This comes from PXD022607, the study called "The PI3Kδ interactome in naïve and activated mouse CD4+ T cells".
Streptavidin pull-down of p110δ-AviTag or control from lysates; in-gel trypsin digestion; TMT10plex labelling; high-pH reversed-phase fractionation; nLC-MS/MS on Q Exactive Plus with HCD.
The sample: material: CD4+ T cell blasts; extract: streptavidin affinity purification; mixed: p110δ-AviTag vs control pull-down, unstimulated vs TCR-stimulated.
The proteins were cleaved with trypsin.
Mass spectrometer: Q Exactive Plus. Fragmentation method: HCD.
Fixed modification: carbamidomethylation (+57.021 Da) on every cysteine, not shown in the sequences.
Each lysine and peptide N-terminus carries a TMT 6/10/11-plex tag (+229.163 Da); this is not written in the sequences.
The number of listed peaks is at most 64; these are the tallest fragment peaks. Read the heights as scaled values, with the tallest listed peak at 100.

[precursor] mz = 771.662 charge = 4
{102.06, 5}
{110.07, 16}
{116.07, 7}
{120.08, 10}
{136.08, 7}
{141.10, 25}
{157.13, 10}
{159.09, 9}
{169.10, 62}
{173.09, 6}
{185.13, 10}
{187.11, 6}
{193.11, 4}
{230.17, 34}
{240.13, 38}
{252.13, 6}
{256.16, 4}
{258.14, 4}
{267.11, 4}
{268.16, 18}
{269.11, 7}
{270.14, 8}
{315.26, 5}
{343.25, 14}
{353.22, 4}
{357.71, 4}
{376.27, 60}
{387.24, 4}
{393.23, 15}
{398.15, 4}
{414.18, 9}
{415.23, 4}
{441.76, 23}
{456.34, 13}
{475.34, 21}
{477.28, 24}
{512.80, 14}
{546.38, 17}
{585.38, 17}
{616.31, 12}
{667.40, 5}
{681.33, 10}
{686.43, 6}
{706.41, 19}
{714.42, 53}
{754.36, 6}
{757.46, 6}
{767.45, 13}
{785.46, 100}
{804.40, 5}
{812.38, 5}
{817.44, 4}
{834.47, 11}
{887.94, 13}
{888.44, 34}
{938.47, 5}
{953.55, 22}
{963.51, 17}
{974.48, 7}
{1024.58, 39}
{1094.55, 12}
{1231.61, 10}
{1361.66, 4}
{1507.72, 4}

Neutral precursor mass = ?
3082.619 Da, found by subtracting 1.00728 from the m/z and multiplying the difference by 4.

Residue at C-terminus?
K, that is, lysine.

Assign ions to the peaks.
376.27 -> y1 +K; 475.34 -> y2 +V; 546.38 -> y3 +A; 706.41 -> y4 +C; 834.47 -> y5 +Q; 963.51 -> y6 +E; 1094.55 -> y7 +M; 1231.61 -> y8 +H; 616.31 -> y8++; 1507.72 -> y10 +FE; 754.36 -> y10++; 887.94 -> y13++ +PAV; 938.47 -> y14++ +T; 343.25 -> b1 +I; 456.34 -> b2 +I; 585.38 -> b3 +E; 714.42 -> b4 +E; 785.46 -> b5 +A; 953.55 -> b7 +PA; 1024.58 -> b8 +A; 817.44 -> y5-NH3; 767.45 -> b5-H2O; 315.26 -> a1; 686.43 -> a4; 757.46 -> a5; 141.10 -> int AP-CO; 157.13 -> int AI-CO; 169.10 -> int AP; 173.09 -> int AT; 185.13 -> int AI; 240.13 -> int APA; 252.13 -> int ATP-H2O; 256.16 -> int AAI; 267.11 -> int EH; 268.16 -> int PAV; 269.11 -> int HM; 270.14 -> int ATP; 353.22 -> int PAAI; 398.15 -> int EHM; 414.18 -> int FEH; 415.23 -> int PAVF; 681.33 -> int PAVFEH; 102.06 -> imm E; 110.07 -> imm H; 120.08 -> imm F; 230.17 -> intact tag

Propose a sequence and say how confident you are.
{"IIEEAPAAIATPAVFEHMEQCAVK": "99%"}

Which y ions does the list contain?
y1, y2, y3, y4, y5, y6, y7, y8, y10, y13 and y14.

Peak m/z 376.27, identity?
m/z 376.27 = y1; the last residue (K), charge 1+.